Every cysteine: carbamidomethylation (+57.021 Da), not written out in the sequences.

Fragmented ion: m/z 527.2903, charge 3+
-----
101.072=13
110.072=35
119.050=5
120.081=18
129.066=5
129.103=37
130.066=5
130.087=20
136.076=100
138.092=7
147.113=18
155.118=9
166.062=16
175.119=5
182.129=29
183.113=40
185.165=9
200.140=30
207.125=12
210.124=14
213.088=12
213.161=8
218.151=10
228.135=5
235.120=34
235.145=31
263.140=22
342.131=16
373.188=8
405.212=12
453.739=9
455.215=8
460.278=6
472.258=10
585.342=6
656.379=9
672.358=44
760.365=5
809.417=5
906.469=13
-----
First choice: QVYVLAPHPDELAK
Confidence in the match: 99%
Mods: none; Molecular formula: C73H114N18O21; Monoisotopic mass: 1578.8406 Da; Precursor mass error: +5.4 ppm; Intensity explained: 79%; Cleavages seen: 7 of 13; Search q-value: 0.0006; Protein: Immunoglobulin heavy constant mu (IGHM, H9GZQ9); Residues: 354-367; Observed mass: 1578.849 Da
What each peak is: imm. Y = 136.08 | y6 = 672.36 | y1-H2O = 129.10 | imm. H = 110.07 | internal PH = 235.12 | internal VY-CO = 235.15 | a2 = 200.14 | internal VY = 263.14 | y1-NH3 = 130.09 | y1 = 147.11 | internal PDE = 342.13 | b2-H2O = 210.12 | a1 = 101.07 | y8 = 906.47 | y7++ = 405.21 | internal PH-CO = 207.13 | internal PD = 213.09 | y2 = 218.15 | b4-H2O = 472.26 | b6-H2O = 656.38 | y8++ = 453.74 | internal VL-CO = 185.17 | b3-H2O = 373.19 | internal VL = 213.16 | internal PDEL = 455.22 | b5-H2O = 585.34 | y4 = 460.28 | y7 = 809.42 | b2 = 228.14

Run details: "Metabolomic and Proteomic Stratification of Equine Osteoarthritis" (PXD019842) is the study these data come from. Source organism: Equus caballus. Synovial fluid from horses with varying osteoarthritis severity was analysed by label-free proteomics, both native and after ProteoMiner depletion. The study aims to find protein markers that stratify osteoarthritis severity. The sample: material: synovial fluid; extract: native (no depletion). Digestion enzyme: trypsin. The experiment used Q Exactive as its mass spectrometer.